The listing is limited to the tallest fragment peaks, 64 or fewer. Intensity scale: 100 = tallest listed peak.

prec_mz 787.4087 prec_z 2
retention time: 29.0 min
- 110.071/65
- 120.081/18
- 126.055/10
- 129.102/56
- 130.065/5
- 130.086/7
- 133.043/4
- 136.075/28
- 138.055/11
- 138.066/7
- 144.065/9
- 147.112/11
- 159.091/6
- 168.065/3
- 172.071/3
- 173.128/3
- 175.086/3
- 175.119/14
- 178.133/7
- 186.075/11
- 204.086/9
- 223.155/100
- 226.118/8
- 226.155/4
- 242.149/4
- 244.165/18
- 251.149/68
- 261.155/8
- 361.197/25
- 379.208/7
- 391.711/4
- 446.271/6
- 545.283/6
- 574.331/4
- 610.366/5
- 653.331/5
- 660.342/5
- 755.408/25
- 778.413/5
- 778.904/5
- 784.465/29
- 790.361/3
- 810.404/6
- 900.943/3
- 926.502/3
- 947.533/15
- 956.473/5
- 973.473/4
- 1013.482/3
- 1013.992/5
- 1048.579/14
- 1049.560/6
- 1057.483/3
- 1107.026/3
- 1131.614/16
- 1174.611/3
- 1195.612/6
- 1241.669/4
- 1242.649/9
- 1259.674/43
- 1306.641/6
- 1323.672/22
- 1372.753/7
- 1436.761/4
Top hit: HIQM(ox)TYPLQGLTR
Probability: 99%
Mods: oxidation on M4; Mass error: -3.4 ppm; Explained intensity: 63%; Cleavages seen: 9 of 12; Protein match: Cell adhesion molecule 1 (CADM1, Q9BY67); Location: 246-258; Protein's organism: Homo sapiens; Observed mass: 1572.803 Da; Stretches of unproven order: P7-L8, G10-T12
Peak annotations: imm(H) 110.07; imm(Y) 136.08; y1 175.12; a2 223.16; IQ internal 242.15; b2 251.15; b3-H2O 361.20; b3 379.21; y4 446.27; y5 574.33; y11-H2O^2 653.33; p-CH4SO^2 755.41; p-NH3^2 778.90; y7 784.47; b6 790.36; y8 947.53; y9 1048.58; y10-CH4SO 1131.61; y10 1195.61; y11-CH4SO 1259.67; y11-NH3 1306.64; y11 1323.67; y12-CH4SO 1372.75; y12 1436.76

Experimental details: Sample organism: Homo sapiens. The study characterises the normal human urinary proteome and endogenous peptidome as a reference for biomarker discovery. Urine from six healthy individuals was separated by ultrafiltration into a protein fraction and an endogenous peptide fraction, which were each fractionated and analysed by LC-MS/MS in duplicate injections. Experimental condition: material: urine; clinical group: healthy; extract: protein fraction (ultrafiltration retentate, digested); fraction: fraction 7-9; method: LC-MS/MS, Q Exactive. These are HCD spectra.